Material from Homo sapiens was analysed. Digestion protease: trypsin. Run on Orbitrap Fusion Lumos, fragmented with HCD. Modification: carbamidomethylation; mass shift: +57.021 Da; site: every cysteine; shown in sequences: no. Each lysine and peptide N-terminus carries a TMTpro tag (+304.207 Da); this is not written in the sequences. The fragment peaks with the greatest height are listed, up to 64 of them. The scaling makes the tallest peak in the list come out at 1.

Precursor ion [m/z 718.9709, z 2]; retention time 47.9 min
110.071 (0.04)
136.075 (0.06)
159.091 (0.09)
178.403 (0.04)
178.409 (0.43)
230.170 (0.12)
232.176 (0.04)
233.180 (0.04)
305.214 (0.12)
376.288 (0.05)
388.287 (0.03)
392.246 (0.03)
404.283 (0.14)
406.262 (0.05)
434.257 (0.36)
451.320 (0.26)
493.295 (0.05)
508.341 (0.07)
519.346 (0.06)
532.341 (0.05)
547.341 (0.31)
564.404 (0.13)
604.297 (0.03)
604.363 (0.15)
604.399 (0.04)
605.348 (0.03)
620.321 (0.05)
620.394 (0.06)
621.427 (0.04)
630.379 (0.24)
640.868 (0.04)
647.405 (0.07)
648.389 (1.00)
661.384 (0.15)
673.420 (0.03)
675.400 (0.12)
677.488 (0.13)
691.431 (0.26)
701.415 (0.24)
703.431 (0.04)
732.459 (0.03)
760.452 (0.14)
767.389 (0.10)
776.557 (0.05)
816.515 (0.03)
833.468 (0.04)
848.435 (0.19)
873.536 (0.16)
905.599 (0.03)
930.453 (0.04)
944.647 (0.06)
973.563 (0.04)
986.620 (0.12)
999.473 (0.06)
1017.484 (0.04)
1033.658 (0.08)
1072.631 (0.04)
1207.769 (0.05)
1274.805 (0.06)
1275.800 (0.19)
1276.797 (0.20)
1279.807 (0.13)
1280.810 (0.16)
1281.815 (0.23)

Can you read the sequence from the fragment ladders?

The neutral mass is 1435.927 Da for the 2+ precursor at m/z 718.9709.

y series, read from the C-terminus, starting from water plus a proton (19.018):
y1 451.320: +432.302 = K(+304.21)
y2 564.404: +113.084 = L/I
y3 677.488: +113.084 = L/I
y4 776.557: +99.069 = V
y5 905.599: +129.042 = E
y6 1033.658: +128.059 = Q
From the final y ion to the whole peptide (MH+): 403.28 = V with the terminal +304.21

b series | from N-terminus | start H+ (1.007):
b1 404.283: +403.276 = V with the terminal +304.21
b2 532.341: +128.058 = Q
b3 661.384: +129.043 = E
b4 760.452: +99.068 = V
b5 873.536: +113.084 = L/I
b6 986.620: +113.084 = L/I
Subtracting water and the last b ion from MH+: 432.30 = K(+304.21)

This spectrum was matched to VQEVLLK, which has a computed mass of 1435.926 Da. The masses do not tell L from I, so that choice is not read from the ladders.

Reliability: secure, 99%
Ion assignments: 305.21 whole tag, 376.29 a1, 404.28 b1, 451.32 y1, 532.34 b2, 564.40 y2, 661.38 b3, 677.49 y3, 732.46 a4, 760.45 b4, 776.56 y4, 873.54 b5, 905.60 y5, 986.62 b6, 1033.66 y6